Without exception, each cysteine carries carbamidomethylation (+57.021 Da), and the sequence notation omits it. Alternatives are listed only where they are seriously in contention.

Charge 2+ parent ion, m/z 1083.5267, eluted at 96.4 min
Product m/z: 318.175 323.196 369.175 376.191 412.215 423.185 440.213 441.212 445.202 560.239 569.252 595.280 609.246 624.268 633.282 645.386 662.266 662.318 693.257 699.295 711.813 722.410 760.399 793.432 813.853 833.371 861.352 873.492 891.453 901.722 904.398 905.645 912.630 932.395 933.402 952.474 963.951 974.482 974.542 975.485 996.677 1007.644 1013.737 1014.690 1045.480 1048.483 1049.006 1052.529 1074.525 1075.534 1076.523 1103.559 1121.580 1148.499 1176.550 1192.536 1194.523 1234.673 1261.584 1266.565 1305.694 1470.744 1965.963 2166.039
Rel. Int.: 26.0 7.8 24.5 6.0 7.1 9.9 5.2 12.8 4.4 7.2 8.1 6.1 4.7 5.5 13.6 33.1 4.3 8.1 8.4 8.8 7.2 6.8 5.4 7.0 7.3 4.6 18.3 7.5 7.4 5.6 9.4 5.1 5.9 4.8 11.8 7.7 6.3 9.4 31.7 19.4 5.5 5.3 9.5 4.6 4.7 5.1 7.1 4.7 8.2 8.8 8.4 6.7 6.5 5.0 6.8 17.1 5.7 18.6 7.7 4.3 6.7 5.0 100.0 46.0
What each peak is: [(318.175, "y3"), (645.386, "y6"), (873.492, "y8"), (974.542, "y9"), (1121.580, "y10"), (1234.673, "y11"), (1305.694, "y12"), (1965.963, "y18"), (369.175, "b4"), (440.213, "b5"), (569.252, "b6"), (861.352, "b8"), (932.395, "b9"), (1045.480, "b10"), (1192.536, "b11"), (1103.559, "y10-H2O"), (974.482, "y18-H2O²⁺"), (412.215, "a5"), (904.398, "a9"), (1074.525, "prec-H2O²⁺"), (2166.039, "prec")]
Assignment: AEPAAEEYALM(ox)TIDTIINGK (99%)
Modified residues: oxidation on M11 | Molecular formula: C94H152N22O34S | Mass error: -8.0 ppm | Matched intensity: 56% | Backbone bonds with an ion: 11 of 19 | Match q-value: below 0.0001 | Source protein: Glutamate--cysteine ligase (GCLC, A0A3Q1MN33) | Residues whose order the peaks leave open: A1-E2, P3-A4, E7-Y8, I13-D14, T15-I17, N18-K20

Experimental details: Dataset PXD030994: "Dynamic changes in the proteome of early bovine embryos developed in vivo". Species: Bos taurus. Sample conditions: strain: Holstein (donor dams); material: pooled embryos; setting: developed in vivo; time: 8-12 cell stage. Protease used: trypsin. Run on timsTOF Pro.